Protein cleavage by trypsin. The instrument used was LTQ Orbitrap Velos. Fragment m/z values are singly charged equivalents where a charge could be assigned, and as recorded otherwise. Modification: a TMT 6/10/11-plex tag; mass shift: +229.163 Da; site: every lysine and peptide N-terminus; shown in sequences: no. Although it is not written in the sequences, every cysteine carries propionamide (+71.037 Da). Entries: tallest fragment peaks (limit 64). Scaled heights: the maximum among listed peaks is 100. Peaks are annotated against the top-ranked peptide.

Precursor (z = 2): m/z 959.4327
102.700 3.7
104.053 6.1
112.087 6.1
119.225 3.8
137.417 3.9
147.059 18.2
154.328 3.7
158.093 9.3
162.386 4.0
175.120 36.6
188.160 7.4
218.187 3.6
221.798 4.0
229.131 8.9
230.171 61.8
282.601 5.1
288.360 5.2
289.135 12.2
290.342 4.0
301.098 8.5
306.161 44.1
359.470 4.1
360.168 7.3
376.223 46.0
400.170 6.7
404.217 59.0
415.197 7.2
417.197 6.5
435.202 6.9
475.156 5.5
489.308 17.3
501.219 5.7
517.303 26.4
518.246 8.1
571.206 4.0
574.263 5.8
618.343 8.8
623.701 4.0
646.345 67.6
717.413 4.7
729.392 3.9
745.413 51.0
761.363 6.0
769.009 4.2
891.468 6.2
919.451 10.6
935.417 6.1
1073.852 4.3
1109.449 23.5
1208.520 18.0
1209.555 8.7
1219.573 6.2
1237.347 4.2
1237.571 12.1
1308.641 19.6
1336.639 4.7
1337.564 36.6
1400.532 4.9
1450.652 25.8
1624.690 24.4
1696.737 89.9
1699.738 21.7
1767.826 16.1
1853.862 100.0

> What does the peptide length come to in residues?
It has 13 residues.

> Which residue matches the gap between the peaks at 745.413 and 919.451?
Observed difference: 174.038. Matching residue: cysteine (C) with propionamide. Residue mass: 174.046.

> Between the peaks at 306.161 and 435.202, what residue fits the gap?
The spacing comes out at 129.041. That corresponds to glutamate (E), residue mass 129.043.

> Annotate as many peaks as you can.
104.05 is imm(M) | 112.09 is imm(R-NH3) | 158.09 is y1-NH3 | 175.12 is y1 | 230.17 is intact tag | 289.14 is y2-NH3 | 306.16 is y2 | 376.22 is a1 | 404.22 is b1 | 417.20 is y3-H2O | 435.20 is y3 | 489.31 is a2 | 517.30 is b2 | 618.34 is a3 | 646.35 is b3 | 745.41 is b4 | 761.36 is y7-CH4SO | 891.47 is a5 | 919.45 is b5 | 1109.45 is y9-CH4SO | 1208.52 is y10-CH4SO | 1237.57 is b8 | 1308.64 is a9 | 1336.64 is b9 | 1337.56 is y11-CH4SO | 1450.65 is y12-CH4SO

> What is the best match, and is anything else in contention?
CIEVCCGSVM(ox)EMR
Confidence: confident

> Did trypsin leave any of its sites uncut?
Count: 0.